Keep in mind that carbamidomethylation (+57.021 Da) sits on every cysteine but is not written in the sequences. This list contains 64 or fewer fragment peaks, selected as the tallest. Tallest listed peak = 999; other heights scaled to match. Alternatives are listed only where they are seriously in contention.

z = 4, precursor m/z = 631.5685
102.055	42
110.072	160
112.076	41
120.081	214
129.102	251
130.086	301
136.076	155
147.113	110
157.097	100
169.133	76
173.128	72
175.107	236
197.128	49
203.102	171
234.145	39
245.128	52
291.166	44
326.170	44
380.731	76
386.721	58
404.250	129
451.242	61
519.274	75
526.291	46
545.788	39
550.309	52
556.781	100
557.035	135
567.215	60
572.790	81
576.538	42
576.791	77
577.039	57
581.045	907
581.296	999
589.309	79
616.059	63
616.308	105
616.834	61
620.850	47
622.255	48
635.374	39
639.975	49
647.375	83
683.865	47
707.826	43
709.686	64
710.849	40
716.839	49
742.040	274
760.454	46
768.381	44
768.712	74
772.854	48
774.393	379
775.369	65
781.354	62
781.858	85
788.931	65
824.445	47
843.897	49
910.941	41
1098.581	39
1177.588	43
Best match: TTPPVEVLHENESGGSEIKDIGSK [99%]
Mods: none; Precursor mass error: -2.0 ppm; Explained intensity: 68%; Backbone bonds with an ion: 15 of 23; Protein: Reticulon-3 (RTN3, O95197); Protein positions: 686-709; Neutral mass: 2522.245 Da
What each peak is: 102.055 = Imm-E | 110.072 = Imm-H | 129.102 = y1-H2O | 130.086 = y1-NH3 | 147.113 = y1 | 175.107 = a2 | 203.102 = b2 | 234.145 = y2 | 291.166 = y3 | 326.170 = internal PVE | 380.731 = y7++ | 404.250 = y4 | 519.274 = y5 | 545.788 = y11++ | 556.781 = y21++++ | 557.035 = y21++++ iso1 | 581.045 = y22++++ | 581.296 = y22++++ iso1 | 589.309 = y12++ | 635.374 = internal PPVEVL | 647.375 = y6 | 709.686 = y20+++ | 710.849 = y14++ | 742.040 = y21+++ | 760.454 = y7 | 774.393 = y22+++ | 775.369 = y15++ | 843.897 = y16++

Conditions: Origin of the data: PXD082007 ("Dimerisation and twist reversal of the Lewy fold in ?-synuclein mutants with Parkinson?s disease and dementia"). The sample was taken from Homo sapiens. Conditions of this sample: material: brain; extract: sarkosyl-insoluble fraction; clinical group: Parkinson's disease; method: label-free LC-MS/MS, Q Exactive Plus. The digesting enzyme was trypsin. MS2 fragmentation method: HCD.